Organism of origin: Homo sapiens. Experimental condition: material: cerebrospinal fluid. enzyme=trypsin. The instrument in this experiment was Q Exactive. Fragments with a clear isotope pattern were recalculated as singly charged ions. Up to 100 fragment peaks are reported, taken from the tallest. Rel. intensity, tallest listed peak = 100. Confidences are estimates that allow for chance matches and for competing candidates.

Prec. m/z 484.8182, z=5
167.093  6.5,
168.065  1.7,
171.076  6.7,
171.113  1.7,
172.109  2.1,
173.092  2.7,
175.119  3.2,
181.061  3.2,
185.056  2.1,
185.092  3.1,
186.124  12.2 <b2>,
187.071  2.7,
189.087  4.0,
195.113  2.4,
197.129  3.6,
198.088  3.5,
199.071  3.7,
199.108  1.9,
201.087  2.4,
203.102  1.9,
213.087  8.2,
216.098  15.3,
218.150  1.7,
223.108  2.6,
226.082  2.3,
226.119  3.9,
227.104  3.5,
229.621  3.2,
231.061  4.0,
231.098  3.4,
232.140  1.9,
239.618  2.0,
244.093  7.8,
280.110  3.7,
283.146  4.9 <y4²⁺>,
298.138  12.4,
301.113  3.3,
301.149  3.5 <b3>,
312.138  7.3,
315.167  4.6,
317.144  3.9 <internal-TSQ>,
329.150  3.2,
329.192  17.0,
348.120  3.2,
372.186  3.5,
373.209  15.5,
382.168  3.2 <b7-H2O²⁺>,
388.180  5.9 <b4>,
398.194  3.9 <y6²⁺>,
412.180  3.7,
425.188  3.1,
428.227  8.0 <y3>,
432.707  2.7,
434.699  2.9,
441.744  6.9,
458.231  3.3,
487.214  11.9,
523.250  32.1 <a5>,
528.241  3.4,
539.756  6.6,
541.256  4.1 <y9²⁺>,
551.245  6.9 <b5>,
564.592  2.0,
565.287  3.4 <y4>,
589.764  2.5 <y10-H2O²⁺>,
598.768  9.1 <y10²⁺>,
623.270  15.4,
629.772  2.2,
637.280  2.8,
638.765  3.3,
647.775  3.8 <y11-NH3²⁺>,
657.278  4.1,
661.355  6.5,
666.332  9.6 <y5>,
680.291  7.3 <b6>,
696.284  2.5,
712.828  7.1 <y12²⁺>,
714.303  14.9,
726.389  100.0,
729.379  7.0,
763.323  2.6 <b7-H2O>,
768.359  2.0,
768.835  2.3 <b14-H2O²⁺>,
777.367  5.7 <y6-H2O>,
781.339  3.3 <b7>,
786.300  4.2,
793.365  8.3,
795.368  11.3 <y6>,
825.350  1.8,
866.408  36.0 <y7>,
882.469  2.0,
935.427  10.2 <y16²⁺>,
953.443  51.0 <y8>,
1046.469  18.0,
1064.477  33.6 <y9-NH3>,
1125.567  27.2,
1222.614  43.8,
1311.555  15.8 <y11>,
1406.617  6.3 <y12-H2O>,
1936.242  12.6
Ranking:
- GKDSYETSQLDDQSAETHSH(+57.02)K, 65%
- something else, 35%
Precursor neutral mass: 2419.055 Da